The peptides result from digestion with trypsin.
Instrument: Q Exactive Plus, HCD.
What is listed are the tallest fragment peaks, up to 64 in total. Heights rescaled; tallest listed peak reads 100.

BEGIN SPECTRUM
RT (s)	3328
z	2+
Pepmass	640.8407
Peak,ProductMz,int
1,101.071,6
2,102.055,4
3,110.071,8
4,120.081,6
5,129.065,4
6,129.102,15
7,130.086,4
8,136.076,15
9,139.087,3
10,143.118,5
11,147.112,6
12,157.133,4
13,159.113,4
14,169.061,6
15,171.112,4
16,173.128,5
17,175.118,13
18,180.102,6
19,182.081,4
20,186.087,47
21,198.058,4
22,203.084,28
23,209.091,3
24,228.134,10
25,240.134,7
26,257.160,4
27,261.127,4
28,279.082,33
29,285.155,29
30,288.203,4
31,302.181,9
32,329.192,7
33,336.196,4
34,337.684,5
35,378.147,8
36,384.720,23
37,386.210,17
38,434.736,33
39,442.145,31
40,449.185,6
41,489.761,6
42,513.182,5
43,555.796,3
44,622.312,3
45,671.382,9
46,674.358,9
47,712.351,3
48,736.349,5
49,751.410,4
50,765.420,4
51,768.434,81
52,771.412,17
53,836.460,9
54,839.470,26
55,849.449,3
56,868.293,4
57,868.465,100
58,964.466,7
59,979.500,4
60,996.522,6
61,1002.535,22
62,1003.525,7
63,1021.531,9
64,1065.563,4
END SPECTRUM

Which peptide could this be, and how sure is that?
- ANVQPPPFTPGR - 99%

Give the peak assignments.
101.071: Q immonium
120.081: F immonium
169.061: b2-NH3
175.118: y1
186.087: b2
257.160: a3
285.155: b3
329.192: y3
337.684: y6++
386.210: y7++
434.736: y8++
489.761: y9-H2O++
674.358: y6
771.412: y7
868.465: y8
979.500: y9-NH3
996.522: y9